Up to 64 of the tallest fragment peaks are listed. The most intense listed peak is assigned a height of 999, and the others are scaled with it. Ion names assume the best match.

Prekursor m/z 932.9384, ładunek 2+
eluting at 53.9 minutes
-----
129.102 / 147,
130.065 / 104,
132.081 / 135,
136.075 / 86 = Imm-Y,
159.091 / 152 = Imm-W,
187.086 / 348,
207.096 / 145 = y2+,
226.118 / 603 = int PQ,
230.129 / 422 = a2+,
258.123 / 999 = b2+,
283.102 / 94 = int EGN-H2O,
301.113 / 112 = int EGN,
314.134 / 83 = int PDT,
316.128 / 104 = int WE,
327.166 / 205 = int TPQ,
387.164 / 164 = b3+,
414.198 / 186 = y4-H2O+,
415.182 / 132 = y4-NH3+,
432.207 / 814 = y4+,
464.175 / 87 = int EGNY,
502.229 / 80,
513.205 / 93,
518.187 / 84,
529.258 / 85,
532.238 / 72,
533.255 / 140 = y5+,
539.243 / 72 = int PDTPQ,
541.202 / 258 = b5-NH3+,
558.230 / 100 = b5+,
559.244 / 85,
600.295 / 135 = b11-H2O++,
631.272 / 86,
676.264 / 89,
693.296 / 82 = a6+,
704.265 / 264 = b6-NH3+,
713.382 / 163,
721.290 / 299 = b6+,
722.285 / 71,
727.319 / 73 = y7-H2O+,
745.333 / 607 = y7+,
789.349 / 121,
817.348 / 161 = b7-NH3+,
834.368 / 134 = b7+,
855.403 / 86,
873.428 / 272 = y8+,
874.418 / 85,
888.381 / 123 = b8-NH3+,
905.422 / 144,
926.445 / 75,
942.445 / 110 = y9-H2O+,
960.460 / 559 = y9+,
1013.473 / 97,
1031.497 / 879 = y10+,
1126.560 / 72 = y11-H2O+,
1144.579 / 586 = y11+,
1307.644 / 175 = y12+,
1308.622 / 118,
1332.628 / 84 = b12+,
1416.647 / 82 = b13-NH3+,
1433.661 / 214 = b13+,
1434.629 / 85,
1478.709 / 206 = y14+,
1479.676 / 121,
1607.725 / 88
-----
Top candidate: AWEGNYLASKPDTPQTS - 99%
Molecular formula: C82H121N21O29
Monoisotopic mass: 1863.8639 Da
Intensity explained: 79%
Cleavages seen: 11 of 16
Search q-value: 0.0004
Protein match: Unconventional myosin-Id (MYO1D, O94832)
Residues: 822-838
Precursor neutral mass: 1863.862 Da
Termini: one end was not made by the enzyme
Residues whose order the peaks leave open: A1-W2, G4-N5, P11-D12, P14-Q15, T16-S17

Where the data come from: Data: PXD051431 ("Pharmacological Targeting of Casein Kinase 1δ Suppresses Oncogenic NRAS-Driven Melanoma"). Organism(s): Homo sapiens. Experimental condition: material: cells; treatment: bait: FLAG-S-USP46; extract: tandem affinity purification (anti-FLAG then S-protein). Proteins were subjected to digestion with trypsin. Acquired on Q Exactive with HCD.